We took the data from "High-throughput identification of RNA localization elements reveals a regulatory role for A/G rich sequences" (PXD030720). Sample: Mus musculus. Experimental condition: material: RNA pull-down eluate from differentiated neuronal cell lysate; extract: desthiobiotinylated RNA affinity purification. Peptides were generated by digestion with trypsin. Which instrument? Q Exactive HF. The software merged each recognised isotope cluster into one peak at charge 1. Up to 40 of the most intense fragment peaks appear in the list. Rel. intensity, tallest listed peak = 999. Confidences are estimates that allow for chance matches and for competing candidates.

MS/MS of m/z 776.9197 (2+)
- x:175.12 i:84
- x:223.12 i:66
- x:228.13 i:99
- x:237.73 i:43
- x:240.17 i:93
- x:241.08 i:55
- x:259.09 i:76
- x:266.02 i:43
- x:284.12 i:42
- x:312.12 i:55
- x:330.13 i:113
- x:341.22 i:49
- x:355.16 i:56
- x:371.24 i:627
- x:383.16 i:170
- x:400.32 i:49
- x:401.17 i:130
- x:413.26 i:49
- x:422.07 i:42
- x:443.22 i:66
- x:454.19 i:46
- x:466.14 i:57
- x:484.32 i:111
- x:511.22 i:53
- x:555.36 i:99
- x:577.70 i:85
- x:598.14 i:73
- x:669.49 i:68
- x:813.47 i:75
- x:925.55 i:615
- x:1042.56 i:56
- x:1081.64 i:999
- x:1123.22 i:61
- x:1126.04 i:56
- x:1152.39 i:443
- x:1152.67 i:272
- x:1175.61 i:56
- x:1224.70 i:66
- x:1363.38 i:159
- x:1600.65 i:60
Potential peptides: {"EEAAAGVLEQAIPVR": 0.99}
Modifications: none
Monoisotopic mass: 1551.8257 Da
Precursor error: -0.5 ppm
Intensity explained: 66%
Cleavages seen: 9 of 14
Protein: Exosome complex component 10 (Exosc10, P56960)
Protein positions: 756-770
Neutral mass: 1551.825 Da
Order taken from the database: G6-V7, L8-Q10, P13-V14
Annotated peaks:
- x:175.12 i:84 label:y1
- x:223.12 i:66 label:?
- x:228.13 i:99 label:internal AGV
- x:237.73 i:43 label:?
- x:240.17 i:93 label:?
- x:241.08 i:55 label:b2-H2O
- x:259.09 i:76 label:b2
- x:266.02 i:43 label:?
- x:284.12 i:42 label:?
- x:312.12 i:55 label:b3-H2O
- x:330.13 i:113 label:b3
- x:341.22 i:49 label:internal AGVL
- x:355.16 i:56 label:?
- x:371.24 i:627 label:y3
- x:383.16 i:170 label:b4-H2O
- x:400.32 i:49 label:?
- x:401.17 i:130 label:b4
- x:413.26 i:49 label:?
- x:422.07 i:42 label:?
- x:443.22 i:66 label:?
- x:454.19 i:46 label:b5-H2O
- x:466.14 i:57 label:?
- x:484.32 i:111 label:y4
- x:511.22 i:53 label:b6-H2O
- x:555.36 i:99 label:y5
- x:577.70 i:85 label:?
- x:598.14 i:73 label:?
- x:669.49 i:68 label:?
- x:813.47 i:75 label:?
- x:925.55 i:615 label:y8
- x:1042.56 i:56 label:?
- x:1081.64 i:999 label:y10
- x:1123.22 i:61 label:?
- x:1126.04 i:56 label:?
- x:1152.39 i:443 label:?
- x:1152.67 i:272 label:y11
- x:1175.61 i:56 label:?
- x:1224.70 i:66 label:?
- x:1363.38 i:159 label:?
- x:1600.65 i:60 label:?